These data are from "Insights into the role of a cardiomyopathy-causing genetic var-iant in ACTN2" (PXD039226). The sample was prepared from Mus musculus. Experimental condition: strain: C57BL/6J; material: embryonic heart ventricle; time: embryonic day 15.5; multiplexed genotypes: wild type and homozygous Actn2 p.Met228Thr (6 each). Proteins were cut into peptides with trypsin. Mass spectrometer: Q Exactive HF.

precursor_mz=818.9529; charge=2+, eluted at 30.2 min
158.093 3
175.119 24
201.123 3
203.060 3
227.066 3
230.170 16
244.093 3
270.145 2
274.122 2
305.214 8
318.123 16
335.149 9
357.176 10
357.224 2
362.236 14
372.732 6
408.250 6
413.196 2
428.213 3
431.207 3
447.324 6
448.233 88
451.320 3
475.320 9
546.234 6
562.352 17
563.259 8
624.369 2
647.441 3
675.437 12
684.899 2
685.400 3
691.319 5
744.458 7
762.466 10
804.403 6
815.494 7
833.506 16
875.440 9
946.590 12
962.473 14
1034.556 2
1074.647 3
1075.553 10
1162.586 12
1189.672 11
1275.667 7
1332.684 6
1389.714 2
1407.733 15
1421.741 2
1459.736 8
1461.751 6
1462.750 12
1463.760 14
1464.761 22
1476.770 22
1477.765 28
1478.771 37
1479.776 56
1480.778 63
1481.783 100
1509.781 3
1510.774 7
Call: (tmtpro)-GLSLSALQDLC(cam)R, almost certain
Calculated mass: 1635.8939 Da
Precursor error: -1.6 ppm
Cleavages seen: 11 of 11
Source protein: Troponin I, slow skeletal muscle (Tnni1, Q9WUZ5)
Protein positions: 56-67
Order taken from the database: none
Ions assigned:
158.093 3 y1-NH3
175.119 24 y1
201.123 3 int. LS
203.060 3 ?
227.066 3 ?
230.170 16 ?
244.093 3 int. QD
270.145 2 ?
274.122 2 int. LC(cam)
305.214 8 cleaved tag
318.123 16 y2-NH3
335.149 9 y2
357.176 10 int. LQD
357.224 2 ?
362.236 14 b1
372.732 6 ?
408.250 6 ?
413.196 2 ?
428.213 3 int. ALQD
431.207 3 y3-NH3
447.324 6 a2
448.233 88 y3
451.320 3 ?
475.320 9 b2
546.234 6 y4-NH3
562.352 17 b3
563.259 8 y4
624.369 2 ?
647.441 3 a4
675.437 12 b4
684.899 2 ?
685.400 3 ?
691.319 5 y5
744.458 7 b5-H2O
762.466 10 b5
804.403 6 y6
815.494 7 b6-H2O
833.506 16 b6
875.440 9 y7
946.590 12 b7
962.473 14 y8
1034.556 2 ?
1074.647 3 b8
1075.553 10 y9
1162.586 12 y10
1189.672 11 b9
1275.667 7 y11
1332.684 6 ?
1389.714 2 ?
1407.733 15 ?
1421.741 2 ?
1459.736 8 ?
1461.751 6 ?
1462.750 12 ?
1463.760 14 ?
1464.761 22 ?
1476.770 22 ?
1477.765 28 ?
1478.771 37 ?
1479.776 56 ?
1480.778 63 ?
1481.783 100 ?
1509.781 3 ?
1510.774 7 ?